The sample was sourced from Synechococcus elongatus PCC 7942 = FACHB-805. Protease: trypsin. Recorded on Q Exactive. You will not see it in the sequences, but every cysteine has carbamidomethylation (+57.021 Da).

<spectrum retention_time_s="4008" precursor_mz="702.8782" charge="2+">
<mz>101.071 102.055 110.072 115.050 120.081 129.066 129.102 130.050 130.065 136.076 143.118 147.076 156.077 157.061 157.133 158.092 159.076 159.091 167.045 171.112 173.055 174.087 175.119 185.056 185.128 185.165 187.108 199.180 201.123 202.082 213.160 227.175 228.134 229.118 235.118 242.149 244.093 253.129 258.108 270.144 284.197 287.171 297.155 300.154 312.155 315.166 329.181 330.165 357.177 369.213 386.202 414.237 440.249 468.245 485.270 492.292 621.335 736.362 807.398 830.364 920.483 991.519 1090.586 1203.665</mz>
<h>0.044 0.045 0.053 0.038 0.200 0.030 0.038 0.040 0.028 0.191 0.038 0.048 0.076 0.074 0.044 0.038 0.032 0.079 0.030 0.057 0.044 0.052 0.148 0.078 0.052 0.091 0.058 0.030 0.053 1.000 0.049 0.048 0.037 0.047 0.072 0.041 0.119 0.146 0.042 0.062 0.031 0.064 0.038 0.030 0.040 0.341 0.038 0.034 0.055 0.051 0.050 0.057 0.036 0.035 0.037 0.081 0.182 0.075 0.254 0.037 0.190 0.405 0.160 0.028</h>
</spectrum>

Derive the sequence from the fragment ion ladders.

With a charge of 2+, the precursor at m/z 702.8782 amounts to 1403.742 Da as a neutral molecule.

y ions read from the C-terminal end; the starting point is water plus a proton (19.018):
y1 175.119: +156.101 = R
y? 492.292: +317.173 = residues left unassigned
y? 621.335: +129.043 = E
y? 736.362: +115.027 = D
y? 807.398: +71.036 = A
y? 920.483: +113.085 = L/I
y? 991.519: +71.036 = A
y? 1090.586: +99.067 = V
y? 1203.665: +113.079 = L/I
MH+ minus the last y ion: 201.08 = a gap (could be N + S, in either order)

The b series goes from the N-terminus, and its starting value is a proton (1.007):
b2 202.082: +201.075 = a gap (could be N + S, in either order)
b3 315.166: +113.084 = L/I
b4 414.237: +99.071 = V
b5 485.270: +71.033 = A

The steps fix (201.075 Da)LVALADE(317.173 Da)R, where a mass stands for residues that they leave open. Each L may be isoleucine.

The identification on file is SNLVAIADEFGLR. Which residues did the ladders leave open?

- SN: calculated 201.075, observed 201.075
- FGL: calculated 317.174, observed 317.173
The peptide's calculated mass is 1403.741 Da.

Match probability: 0.99
Annotation: b(2)+ = 202.082; y(9)+ = 991.519; b(3)+ = 315.166; y(7)+ = 807.398; imm F = 120.081; y(8)+ = 920.483; y(5)+ = 621.335; y(10)+ = 1090.586; y(1)+ = 175.119; internal LV-CO = 185.165; y(4)+ = 492.292; b(2)-NH3+ = 185.056; y(6)+ = 736.362; a(3)+ = 287.171; internal VA = 171.112; b(4)+ = 414.237; a(2)+ = 174.087; internal AI = 185.128; internal LV = 213.160; imm E = 102.055; internal AI-CO = 157.133; y(1)-NH3+ = 158.092; b(3)-H2O+ = 297.155; internal VA-CO = 143.118; b(5)+ = 485.270; internal NL = 228.134; b(5)-NH3+ = 468.245; internal LVA = 284.197; internal IAD = 300.154; y(11)+ = 1203.665